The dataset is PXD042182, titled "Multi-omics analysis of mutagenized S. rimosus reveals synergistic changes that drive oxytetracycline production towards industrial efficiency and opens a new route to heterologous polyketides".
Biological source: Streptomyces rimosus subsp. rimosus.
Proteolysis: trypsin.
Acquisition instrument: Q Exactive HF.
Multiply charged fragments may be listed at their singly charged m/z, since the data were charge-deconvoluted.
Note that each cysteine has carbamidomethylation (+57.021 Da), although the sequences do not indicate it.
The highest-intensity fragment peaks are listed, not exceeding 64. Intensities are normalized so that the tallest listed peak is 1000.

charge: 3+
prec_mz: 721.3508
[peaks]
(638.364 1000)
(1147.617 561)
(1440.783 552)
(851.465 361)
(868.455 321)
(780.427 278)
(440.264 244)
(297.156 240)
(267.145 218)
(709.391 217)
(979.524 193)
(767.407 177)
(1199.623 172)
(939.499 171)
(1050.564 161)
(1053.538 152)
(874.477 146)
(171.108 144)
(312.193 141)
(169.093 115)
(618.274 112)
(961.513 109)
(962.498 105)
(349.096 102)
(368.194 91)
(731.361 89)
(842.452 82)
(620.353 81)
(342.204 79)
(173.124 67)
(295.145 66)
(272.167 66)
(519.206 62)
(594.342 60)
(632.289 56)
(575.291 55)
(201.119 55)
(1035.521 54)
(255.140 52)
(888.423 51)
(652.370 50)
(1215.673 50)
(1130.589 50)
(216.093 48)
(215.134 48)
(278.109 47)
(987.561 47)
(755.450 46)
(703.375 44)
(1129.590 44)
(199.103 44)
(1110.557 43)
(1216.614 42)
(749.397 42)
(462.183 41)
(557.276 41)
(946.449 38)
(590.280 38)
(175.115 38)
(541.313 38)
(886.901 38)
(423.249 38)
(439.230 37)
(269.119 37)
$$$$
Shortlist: {"VAVCGMISQYNATEPTPAPR": 0.99}
Theoretical neutral mass: 2161.0296 Da
From protein: NADP-dependent oxidoreductase YfmJ (yfmJ3, A0ABY3Z913)
Position in protein: 246-265
Observed mass: 2161.031 Da
Residues the ladder does not order: V1-M6, S8-Q9, P17-R20
Annotation: y4 (440.26), CGMI internal (462.18), y5 (541.31), a6 (590.28), b6 (618.27), y6-H2O (620.35), y6 (638.36), b7 (731.36), y7-H2O (749.40), y7 (767.41), y8 (868.46), y9 (939.50), b9 (946.45), y10-H2O (1035.52), y10 (1053.54), y11 (1216.61)